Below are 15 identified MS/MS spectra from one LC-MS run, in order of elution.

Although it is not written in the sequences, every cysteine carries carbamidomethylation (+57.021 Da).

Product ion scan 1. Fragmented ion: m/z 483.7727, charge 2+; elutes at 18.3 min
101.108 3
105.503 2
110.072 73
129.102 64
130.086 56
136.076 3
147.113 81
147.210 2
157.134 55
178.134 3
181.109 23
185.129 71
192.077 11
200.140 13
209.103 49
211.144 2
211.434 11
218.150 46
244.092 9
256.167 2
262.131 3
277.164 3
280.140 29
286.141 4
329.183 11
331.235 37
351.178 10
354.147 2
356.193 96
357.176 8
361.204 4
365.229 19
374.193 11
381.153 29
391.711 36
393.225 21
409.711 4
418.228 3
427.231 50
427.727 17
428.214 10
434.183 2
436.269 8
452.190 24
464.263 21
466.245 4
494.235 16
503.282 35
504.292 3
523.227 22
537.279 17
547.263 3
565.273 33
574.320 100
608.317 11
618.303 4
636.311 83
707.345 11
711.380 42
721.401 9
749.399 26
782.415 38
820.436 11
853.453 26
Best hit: IAAHAGDIAK
Est. probability: 99%
Matched peaks:
574.320,y6
356.193,y7(2+)
636.311,b7
147.113,y1
110.072,immonium H
185.129,b2
129.102,y1-H2O
130.086,y1-NH3
157.134,a2
427.231,y9(2+)
209.103,internal-AH
218.150,y2
711.380,y7
782.415,y8
331.235,y3
391.711,y8(2+)
503.282,y5
381.153,internal-HAGD
280.140,internal-AAH
749.399,b8
853.453,y9
181.109,internal-AH-CO
393.225,b4
464.263,b5
365.229,a4
200.140,y2-H2O
820.436,b9
608.317,a7
351.178,internal-AAHA
244.092,internal-AGD
721.401,a8
436.269,a5
357.176,internal-AGDI
618.303,b7-H2O
286.141,internal-GDI
418.228,y9-H2O(2+)
101.108,immonium K
256.167,b3

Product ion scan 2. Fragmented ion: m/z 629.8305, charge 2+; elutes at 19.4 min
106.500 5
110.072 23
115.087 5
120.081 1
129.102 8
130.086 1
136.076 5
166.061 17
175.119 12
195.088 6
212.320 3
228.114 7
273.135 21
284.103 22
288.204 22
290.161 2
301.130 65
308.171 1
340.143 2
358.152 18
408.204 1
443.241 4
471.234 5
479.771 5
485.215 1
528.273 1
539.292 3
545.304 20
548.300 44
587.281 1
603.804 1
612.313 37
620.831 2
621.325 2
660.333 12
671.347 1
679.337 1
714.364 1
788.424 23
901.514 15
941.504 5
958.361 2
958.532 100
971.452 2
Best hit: YHGLKDQELR
Est. probability: 99%
Matched peaks:
958.532,y8
301.130,b2
548.300,y9(2+)
788.424,y6
110.072,immonium H
288.204,y2
273.135,a2
545.304,y4
358.152,b3
901.514,y7
660.333,y5
175.119,y1
195.088,internal-HG
941.504,y8-NH3
136.076,immonium Y
479.771,y8(2+)
471.234,b4
443.241,a4
539.292,y9-H2O(2+)
340.143,b3-H2O
971.452,b8
620.831,prec-H2O(2+)
621.325,prec-NH3(2+)
308.171,internal-HGL
528.273,y4-NH3
714.364,b6

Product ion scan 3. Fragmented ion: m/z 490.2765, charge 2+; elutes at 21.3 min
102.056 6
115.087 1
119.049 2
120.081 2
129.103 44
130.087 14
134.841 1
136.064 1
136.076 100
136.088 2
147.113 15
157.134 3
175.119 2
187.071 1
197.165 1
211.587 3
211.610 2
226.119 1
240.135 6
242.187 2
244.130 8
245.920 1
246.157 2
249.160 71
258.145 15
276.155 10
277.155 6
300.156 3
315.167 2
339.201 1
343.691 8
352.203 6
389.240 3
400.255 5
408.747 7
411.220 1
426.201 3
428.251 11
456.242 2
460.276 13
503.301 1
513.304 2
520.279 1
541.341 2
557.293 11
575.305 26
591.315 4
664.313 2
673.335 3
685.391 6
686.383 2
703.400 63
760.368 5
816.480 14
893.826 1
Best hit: YIKDAIEK
Est. probability: 99%
Matched peaks:
136.076,immonium Y
249.160,a2
703.400,y6
129.103,y1-H2O
575.305,y5
147.113,y1
258.145,y2-H2O
816.480,y7
130.087,y1-NH3
460.276,y4
428.251,internal-IKDA
557.293,y5-H2O
276.155,y2
244.130,internal-KD
408.747,y7(2+)
352.203,y6(2+)
277.155,b2
685.391,y6-H2O
102.056,immonium E
591.315,b5
300.156,internal-DAI
389.240,y3
686.383,b6-H2O
315.167,internal-KDA
242.187,internal-IK
520.279,b4
187.071,internal-DA

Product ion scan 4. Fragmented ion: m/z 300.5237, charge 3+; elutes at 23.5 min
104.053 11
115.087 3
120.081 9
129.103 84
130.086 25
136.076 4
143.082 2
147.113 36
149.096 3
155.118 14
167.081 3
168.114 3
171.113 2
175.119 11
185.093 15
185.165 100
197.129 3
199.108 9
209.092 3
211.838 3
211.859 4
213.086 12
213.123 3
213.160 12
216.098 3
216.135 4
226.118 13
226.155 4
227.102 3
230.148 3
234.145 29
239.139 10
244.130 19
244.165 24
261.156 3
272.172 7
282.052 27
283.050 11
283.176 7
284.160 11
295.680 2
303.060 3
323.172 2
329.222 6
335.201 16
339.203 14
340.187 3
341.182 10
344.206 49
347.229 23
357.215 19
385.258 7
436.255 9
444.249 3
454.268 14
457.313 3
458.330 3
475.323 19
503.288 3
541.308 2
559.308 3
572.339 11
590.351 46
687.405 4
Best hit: LVPDKLSK
Est. probability: 99%
Matched peaks:
185.165,a2
129.103,y1-H2O
344.206,y6(2+)
590.351,y5
147.113,y1
234.145,y2
130.086,y1-NH3
347.229,y3
244.130,internal-DK
475.323,y4
357.215,internal-DKL
335.201,y6-H2O(2+)
185.093,internal-PD-CO
454.268,internal-PDKL
213.086,internal-PD
213.160,b2
572.339,y5-H2O
341.182,internal-PDK
329.222,y3-H2O
216.135,y2-H2O
687.405,y6
457.313,y4-H2O
444.249,internal-DKLS
197.129,internal-VP
295.680,y5(2+)

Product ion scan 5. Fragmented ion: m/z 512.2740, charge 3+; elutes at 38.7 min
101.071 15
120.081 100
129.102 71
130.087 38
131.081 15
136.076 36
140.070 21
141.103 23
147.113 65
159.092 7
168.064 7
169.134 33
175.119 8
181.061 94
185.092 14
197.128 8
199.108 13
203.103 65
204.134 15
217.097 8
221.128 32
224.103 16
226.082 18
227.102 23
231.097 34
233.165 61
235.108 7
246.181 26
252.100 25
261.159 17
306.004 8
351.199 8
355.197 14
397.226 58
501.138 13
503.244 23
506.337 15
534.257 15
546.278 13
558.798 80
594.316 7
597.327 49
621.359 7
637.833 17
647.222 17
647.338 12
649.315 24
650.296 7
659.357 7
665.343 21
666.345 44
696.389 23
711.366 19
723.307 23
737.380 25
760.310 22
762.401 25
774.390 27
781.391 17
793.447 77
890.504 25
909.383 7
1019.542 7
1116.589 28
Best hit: IFSAPEKIENTTGK
Est. probability: 99%
Matched peaks:
120.081,immonium F
558.798,y10(2+)
129.102,y1-H2O
147.113,y1
233.165,a2
597.327,internal-PEKIE
666.345,b12(2+)
130.087,y1-NH3
1116.589,y10
762.401,y7
649.315,y6
503.244,y5-NH3
711.366,y13(2+)
637.833,y12(2+)
261.159,b2
204.134,y2
355.197,internal-PEK
1019.542,y9
594.316,y11(2+)

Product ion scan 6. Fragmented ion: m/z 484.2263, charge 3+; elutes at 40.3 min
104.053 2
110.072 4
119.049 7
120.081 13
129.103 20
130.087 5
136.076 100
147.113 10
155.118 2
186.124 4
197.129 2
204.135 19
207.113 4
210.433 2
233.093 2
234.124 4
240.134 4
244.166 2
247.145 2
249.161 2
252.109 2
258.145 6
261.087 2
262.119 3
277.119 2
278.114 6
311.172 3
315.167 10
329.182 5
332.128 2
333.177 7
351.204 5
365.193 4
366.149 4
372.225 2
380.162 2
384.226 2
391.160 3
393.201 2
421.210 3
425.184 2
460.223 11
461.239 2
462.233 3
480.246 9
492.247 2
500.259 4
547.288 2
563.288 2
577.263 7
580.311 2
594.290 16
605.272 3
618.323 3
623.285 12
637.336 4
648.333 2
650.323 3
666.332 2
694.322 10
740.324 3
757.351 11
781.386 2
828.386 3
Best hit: KEAMYAYNFEGK
Est. probability: 99%
Matched peaks:
136.076,immonium Y
129.103,y1-H2O
204.135,y2
594.290,y5
120.081,immonium F
623.285,b5
757.351,y6
460.223,b4
694.322,b6
315.167,y3-H2O
147.113,y1
480.246,y4
577.263,y5-NH3
333.177,y3
278.114,internal-YN
258.145,b2
329.182,b3
130.087,y1-NH3
234.124,internal-NF-CO
366.149,internal-AMY
186.124,y2-H2O
240.134,b2-H2O
828.386,y7
262.119,internal-NF
391.160,internal-NFE
740.324,y6-NH3
462.233,y4-H2O
311.172,b3-H2O
605.272,b5-H2O
104.053,immonium M
666.332,a6
332.128,internal-EAM
277.119,internal-FE
425.184,internal-YNF
Probable second peptide in the scan: INHLGDYGTQFGK [z=3] - y3 351.204, b3 365.193, y5 580.311, b6 650.323

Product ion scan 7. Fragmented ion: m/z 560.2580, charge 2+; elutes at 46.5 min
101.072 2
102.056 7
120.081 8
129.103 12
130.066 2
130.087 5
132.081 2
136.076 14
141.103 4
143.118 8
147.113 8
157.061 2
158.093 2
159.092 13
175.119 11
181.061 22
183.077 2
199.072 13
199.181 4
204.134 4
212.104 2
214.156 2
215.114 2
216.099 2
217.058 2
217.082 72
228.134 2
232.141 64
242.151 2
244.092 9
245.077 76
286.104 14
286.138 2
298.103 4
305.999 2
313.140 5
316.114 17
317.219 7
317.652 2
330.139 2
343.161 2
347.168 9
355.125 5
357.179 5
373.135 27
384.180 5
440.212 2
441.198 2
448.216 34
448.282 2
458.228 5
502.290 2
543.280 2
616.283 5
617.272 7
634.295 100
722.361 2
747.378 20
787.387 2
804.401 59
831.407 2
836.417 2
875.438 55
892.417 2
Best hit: DEAGLWTDGR
Est. probability: 99%
Matched peaks:
634.295,y5
245.077,b2
217.082,a2
232.141,y2
804.401,y7
875.438,y8
448.216,y4
373.135,b4
747.378,y6
316.114,b3
159.092,immonium W
175.119,y1
347.168,y3
102.056,immonium E
617.272,y5-NH3
355.125,b4-H2O
616.283,y5-H2O
298.103,b3-H2O
242.151,internal-AGL
215.114,y2-NH3
317.652,y5(2+)
158.093,y1-NH3
330.139,y3-NH3

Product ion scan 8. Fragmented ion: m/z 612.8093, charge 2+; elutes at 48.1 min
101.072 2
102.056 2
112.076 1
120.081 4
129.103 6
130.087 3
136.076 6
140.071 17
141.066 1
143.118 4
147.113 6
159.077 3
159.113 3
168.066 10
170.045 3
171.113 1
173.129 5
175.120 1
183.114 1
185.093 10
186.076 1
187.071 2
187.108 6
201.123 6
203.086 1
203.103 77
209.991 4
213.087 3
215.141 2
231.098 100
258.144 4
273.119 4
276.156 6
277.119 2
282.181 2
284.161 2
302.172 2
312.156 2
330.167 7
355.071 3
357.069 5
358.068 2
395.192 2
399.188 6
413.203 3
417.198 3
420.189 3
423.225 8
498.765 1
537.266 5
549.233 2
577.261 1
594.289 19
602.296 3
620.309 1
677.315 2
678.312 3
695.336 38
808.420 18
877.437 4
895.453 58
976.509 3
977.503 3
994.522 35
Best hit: TEVSLTGNFEK
Est. probability: 99%
Matched peaks:
231.098,b2
203.103,a2
895.453,y8
695.336,y6
994.522,y9
594.289,y5
808.420,y7
423.225,y3
330.167,b3
147.113,y1
399.188,b4-H2O
187.108,internal-VS
129.103,y1-H2O
201.123,internal-SL
276.156,y2
173.129,internal-SL-CO
537.266,y4
877.437,y8-H2O
258.144,y2-H2O
120.081,immonium F
273.119,internal-TGN
420.189,internal-TGNF
159.077,internal-TG
977.503,y9-NH3
678.312,y6-NH3
159.113,internal-VS-CO
976.509,y9-H2O
213.087,b2-H2O
130.087,y1-NH3
417.198,b4
102.056,immonium E
277.119,internal-FE
215.141,internal-LT
302.172,a3
312.156,b3-H2O
141.066,internal-TG-H2O
577.261,y5-NH3
183.114,internal-SL-H2O

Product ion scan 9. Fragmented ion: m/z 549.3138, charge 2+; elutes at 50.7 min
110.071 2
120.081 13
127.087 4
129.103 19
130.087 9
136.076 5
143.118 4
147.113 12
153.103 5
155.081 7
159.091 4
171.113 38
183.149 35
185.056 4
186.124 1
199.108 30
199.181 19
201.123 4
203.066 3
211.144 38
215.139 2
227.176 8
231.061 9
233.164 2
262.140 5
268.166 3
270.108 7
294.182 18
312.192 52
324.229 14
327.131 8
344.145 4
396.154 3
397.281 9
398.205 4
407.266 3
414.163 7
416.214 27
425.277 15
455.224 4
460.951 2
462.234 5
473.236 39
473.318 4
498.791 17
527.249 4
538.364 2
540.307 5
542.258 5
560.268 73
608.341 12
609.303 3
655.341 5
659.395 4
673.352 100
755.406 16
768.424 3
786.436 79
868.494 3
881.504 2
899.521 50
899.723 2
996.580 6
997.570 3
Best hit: TPLIISGPGDK
Est. probability: 99%
Matched peaks:
673.352,y7
786.436,y8
560.268,y6
312.192,b3
899.521,y9
473.236,y5
211.144,internal-PL
171.113,a2
183.149,internal-PL-CO
199.108,b2
416.214,y4
199.181,internal-LI-CO
129.103,y1-H2O
294.182,b3-H2O
498.791,y10(2+)
425.277,b4
324.229,internal-PLI
147.113,y1
397.281,a4
130.087,y1-NH3
327.131,internal-GPGD
227.176,internal-LI
270.108,internal-PGD
155.081,internal-GP
996.580,y10
542.258,y6-H2O
655.341,y7-H2O
262.140,y2
540.307,prec-H2O(2+)
201.123,internal-IS
398.205,y4-H2O
455.224,y5-H2O
127.087,internal-GP-CO
768.424,y8-H2O
407.266,b4-H2O
538.364,b5
881.504,y9-H2O

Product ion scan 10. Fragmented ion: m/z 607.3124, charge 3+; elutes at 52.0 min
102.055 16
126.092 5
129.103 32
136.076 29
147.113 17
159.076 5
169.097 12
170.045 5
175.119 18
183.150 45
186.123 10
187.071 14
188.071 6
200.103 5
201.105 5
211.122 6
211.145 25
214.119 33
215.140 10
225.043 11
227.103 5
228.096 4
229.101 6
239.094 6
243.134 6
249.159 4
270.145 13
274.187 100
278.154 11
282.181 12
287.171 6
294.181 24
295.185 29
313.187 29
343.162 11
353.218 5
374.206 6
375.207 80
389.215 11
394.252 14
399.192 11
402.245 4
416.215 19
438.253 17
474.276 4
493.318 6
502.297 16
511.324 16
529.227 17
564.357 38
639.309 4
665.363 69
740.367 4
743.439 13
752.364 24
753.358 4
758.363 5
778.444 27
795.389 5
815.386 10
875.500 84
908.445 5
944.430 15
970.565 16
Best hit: KTPALAQSDGVDYVPMK
Est. probability: 90%
Matched peaks:
375.207,y3
564.357,b6-H2O
129.103,y1-H2O
313.187,internal-LAQ
136.076,immonium Y
752.364,y6
147.113,y1
511.324,b5
270.145,internal-TPA
282.181,internal-PAL
278.154,y2
493.318,b5-H2O
353.218,internal-PALA
474.276,y4

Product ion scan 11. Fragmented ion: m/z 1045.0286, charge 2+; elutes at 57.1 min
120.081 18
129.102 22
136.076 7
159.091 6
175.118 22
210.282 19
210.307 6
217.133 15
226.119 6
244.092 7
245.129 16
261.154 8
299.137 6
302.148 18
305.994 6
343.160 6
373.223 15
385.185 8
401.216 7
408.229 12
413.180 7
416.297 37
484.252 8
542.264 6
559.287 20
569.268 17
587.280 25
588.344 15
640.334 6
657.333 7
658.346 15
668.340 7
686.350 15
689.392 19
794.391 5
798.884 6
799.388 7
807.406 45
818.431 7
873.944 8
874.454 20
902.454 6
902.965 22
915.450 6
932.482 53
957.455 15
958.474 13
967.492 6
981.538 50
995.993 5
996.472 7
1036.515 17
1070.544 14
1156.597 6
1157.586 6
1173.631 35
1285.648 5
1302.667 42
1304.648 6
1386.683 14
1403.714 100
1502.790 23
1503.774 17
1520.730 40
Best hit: VGEGPFVTEQINETGDKIR
Est. probability: 99%
Matched peaks:
1403.714,y12
932.482,y8
1302.667,y11
416.297,y3
1173.631,y10
587.280,b6
1502.790,y13
129.102,a2
175.118,y1
559.287,a6
689.392,y6
120.081,immonium F
302.148,internal-GPF
569.268,b6-H2O
1036.515,prec-NH3(2+)
245.129,internal-PF
217.133,internal-PF-CO
588.344,y5
686.350,b7
1386.683,y12-NH3
958.474,y17-NH3(2+)
873.944,y15(2+)
401.216,internal-GPFV
818.431,y7
668.340,b7-H2O
244.092,internal-NE
1157.586,b11
1156.597,y10-NH3
915.450,y8-NH3
902.454,y16(2+)
343.160,b4
1285.648,y11-NH3

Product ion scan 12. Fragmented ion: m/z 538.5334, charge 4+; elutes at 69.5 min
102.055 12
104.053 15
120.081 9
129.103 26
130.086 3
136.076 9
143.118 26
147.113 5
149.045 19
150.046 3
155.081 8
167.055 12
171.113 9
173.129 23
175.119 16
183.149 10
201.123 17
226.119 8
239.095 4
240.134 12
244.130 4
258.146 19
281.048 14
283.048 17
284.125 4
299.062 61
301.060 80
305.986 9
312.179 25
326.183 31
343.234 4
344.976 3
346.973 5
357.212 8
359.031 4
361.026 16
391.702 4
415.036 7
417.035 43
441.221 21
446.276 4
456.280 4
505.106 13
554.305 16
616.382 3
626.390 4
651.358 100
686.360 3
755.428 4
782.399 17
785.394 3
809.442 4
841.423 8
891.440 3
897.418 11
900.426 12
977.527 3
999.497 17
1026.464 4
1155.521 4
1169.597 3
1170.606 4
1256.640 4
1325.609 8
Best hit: ISGIVDKIGLEEDMPIEHR
Est. probability: 99%
Matched peaks:
651.358,y5
326.183,y5(2+)
143.118,internal-GI-CO
312.179,y2
173.129,a2
441.221,y3
258.146,b3
201.123,b2
782.399,y6
554.305,y4
175.119,y1
104.053,immonium M
102.055,immonium E
240.134,b3-H2O
897.418,y7
171.113,internal-GI
1325.609,y11
841.423,y14(2+)
357.212,b7(2+)
456.280,internal-IVDK
1155.521,y9
1026.464,y8
244.130,internal-DK
391.702,y6(2+)

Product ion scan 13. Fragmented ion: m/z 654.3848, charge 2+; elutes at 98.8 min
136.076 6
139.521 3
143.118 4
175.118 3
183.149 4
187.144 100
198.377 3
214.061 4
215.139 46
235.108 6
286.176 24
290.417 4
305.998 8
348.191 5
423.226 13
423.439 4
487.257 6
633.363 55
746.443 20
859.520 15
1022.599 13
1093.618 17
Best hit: TLAYLLPIFEK
Est. probability: 99%
Matched peaks:
187.144,a2
633.363,y5
215.139,b2
286.176,b3
746.443,y6
1093.618,y9
859.520,y7
1022.599,y8
423.226,y3
487.257,internal-PIFE
136.076,immonium Y
235.108,internal-AY
348.191,internal-LAY

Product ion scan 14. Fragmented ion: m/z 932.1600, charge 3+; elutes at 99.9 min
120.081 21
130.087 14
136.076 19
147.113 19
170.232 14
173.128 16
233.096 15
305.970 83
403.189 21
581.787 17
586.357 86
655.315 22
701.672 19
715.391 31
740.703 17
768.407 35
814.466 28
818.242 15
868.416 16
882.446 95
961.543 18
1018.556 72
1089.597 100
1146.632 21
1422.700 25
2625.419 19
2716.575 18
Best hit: HFLEQINPNSLEILQGFVEPTQIK
Est. probability: 90%
Matched peaks:
882.446,b7
586.357,y5
1018.556,y9
768.407,b6
715.391,y6
814.466,y7
1422.700,b12
655.315,b5
1146.632,y10
120.081,immonium F
147.113,y1
961.543,y8
581.787,b10-H2O(2+)
130.087,y1-NH3

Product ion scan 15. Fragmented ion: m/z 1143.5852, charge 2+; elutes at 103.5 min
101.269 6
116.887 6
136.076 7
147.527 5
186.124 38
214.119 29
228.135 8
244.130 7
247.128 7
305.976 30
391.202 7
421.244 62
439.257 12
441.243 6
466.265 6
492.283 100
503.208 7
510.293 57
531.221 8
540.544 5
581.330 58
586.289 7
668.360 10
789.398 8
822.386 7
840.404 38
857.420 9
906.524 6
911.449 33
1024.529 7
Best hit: [Gln->pyro-Glu]-QIITAASDGAIAAVQAANYINVE
Est. probability: 90%
Matched peaks:
492.283,b5-H2O
421.244,b4-H2O
581.330,b6
510.293,b5
840.404,b9
186.124,internal-NV-CO
911.449,b10
214.119,internal-NV
439.257,b4
668.360,b7
228.135,internal-VQ
822.386,y7
136.076,immonium Y
1024.529,b11
247.128,y2
244.130,internal-TAA

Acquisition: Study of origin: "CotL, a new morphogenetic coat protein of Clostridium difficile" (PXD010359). The biological material was derived from Clostridioides difficile 630. The sample: strain: 630; material: spores; extract: total spore proteins, urea 8 M. Digestion of the proteins employed trypsin. Instrument: Q Exactive HF; fragmentation: HCD.